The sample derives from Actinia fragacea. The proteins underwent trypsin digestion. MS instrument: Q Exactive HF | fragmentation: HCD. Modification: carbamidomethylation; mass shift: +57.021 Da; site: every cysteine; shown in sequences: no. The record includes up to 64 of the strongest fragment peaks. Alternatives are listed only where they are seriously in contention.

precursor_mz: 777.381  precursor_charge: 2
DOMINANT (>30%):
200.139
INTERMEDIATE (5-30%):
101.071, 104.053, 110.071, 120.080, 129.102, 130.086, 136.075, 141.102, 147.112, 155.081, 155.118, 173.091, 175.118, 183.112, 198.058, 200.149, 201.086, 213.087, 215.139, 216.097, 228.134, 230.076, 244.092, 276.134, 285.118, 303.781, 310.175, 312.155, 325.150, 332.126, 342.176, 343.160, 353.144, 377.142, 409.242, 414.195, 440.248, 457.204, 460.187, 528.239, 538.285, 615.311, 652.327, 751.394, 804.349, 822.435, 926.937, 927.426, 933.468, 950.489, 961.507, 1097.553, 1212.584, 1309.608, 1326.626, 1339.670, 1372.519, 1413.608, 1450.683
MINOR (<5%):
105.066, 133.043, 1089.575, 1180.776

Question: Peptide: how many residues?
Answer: 13 amino acid residues.

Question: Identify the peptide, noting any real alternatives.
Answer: NINDFQAVNEVYK
Est. probability: 99%

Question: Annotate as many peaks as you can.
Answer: 101.07 (imm(Q)); 120.08 (imm(F)); 129.10 (y1-H2O); 130.09 (y1-NH3); 136.08 (imm(Y)); 147.11 (y1); 200.14 (a2); 216.10 (int NE-CO); 228.13 (b2); 230.08 (int ND); 244.09 (int NE); 276.13 (int FQ); 310.18 (y2); 325.15 (b3-NH3); 342.18 (b3); 343.16 (int IND); 377.14 (int NDF); 409.24 (y3); 414.20 (int AVNE); 457.20 (b4); 538.29 (y4); 652.33 (y5); 751.39 (y6); 822.44 (y7); 933.47 (y8-NH3); 950.49 (y8); 1097.55 (y9); 1212.58 (y10); 1309.61 (y11-NH3); 1326.63 (y11)

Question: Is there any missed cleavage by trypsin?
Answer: Zero missed sites.

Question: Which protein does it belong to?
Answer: 2-iminobutanoate/2-iminopropanoate deaminase-like isoform X2 (LOC116288938, A0A6P8HGF7, Actinia tenebrosa), residues 93 to 105.